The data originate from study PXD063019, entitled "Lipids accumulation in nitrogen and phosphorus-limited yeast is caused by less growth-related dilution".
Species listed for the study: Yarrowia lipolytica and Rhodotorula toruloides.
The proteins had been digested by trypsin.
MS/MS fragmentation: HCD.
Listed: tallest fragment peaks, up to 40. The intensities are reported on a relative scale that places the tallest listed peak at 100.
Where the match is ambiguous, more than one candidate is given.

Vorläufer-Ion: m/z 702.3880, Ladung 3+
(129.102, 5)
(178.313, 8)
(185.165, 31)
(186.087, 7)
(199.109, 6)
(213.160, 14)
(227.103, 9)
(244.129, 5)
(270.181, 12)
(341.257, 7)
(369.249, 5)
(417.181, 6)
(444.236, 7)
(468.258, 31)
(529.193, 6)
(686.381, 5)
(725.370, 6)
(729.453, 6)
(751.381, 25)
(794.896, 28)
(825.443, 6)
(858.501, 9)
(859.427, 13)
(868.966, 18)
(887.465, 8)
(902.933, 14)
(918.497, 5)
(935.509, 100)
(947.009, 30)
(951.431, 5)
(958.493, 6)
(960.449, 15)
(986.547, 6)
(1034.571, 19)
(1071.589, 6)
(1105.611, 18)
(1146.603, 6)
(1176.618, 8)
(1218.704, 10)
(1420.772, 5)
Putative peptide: LVGVSTQMALAVPLEVNHAR, 99%
Modified residues: none
Molecular formula: C92H157N27O27S
Monoisotopic mass: 2104.1463 Da
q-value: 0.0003
Precursor neutral mass: 2104.142 Da
Peak labels: {"a2": 185.165, "b2": 213.160, "int. GVS": 244.129, "b3": 270.181, "a4": 341.257, "b4": 369.249, "y8^2": 468.258, "y6": 725.370, "y15^2": 825.443, "y16^2": 868.966, "b9": 887.465, "y17^2": 918.497, "y8": 935.509, "y18^2": 947.009, "y9": 1034.571, "b11": 1071.589, "y10": 1105.611, "y11": 1218.704, "y13": 1420.772}